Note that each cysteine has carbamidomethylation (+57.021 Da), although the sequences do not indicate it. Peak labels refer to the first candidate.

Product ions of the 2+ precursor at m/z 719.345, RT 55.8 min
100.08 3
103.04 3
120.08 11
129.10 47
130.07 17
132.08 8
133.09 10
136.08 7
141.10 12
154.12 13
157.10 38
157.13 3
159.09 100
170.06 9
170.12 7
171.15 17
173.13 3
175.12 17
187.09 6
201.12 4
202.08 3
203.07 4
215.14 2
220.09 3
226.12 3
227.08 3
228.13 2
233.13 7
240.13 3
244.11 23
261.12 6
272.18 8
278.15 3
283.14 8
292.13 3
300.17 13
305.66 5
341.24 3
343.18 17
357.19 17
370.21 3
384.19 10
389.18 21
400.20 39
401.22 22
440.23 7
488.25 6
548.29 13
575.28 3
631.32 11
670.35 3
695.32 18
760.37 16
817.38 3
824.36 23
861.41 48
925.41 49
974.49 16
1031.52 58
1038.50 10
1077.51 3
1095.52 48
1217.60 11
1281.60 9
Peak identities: 175.12 (y1); 401.22 (y3); 548.29 (y4); 695.32 (y5); 824.36 (y6); 925.41 (y7); 1038.50 (y8); 1095.52 (y9); 1281.60 (y10); 157.10 (b1); 343.18 (b2); 400.20 (b3); 384.19 (y3-NH3); 631.32 (y5-CH4SO); 760.37 (y6-CH4SO); 861.41 (y7-CH4SO); 974.49 (y8-CH4SO); 1031.52 (y9-CH4SO); 1077.51 (y9-H2O); 1217.60 (y10-CH4SO); 129.10 (a1); 215.14 (internal-LT); 244.11 (internal-WG); 357.19 (internal-WGL); 120.08 (F immonium); 159.09 (W immonium)
First choice: (+43.01)-LWGLTEM(+15.99)FPER
Match probability: 90%
Monoisotopic mass: 1436.6758 Da
Explained intensity: 74%
Backbone bonds with an ion: 9 of 10
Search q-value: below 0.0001
Protein: Mitochondrial import receptor subunit TOM22 homolog (Tomm22, Q9CPQ3)
Protein's organism: Mus musculus

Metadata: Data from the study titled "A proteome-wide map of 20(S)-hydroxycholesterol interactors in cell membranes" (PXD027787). Sample from Mus musculus. Experimental condition: strain: NIH3T3; material: cell lysate; extract: biotinylated 20(S)-hydroxycholesterol probe pulldown. Proteolytic enzyme: trypsin. Fragmentation used: HCD.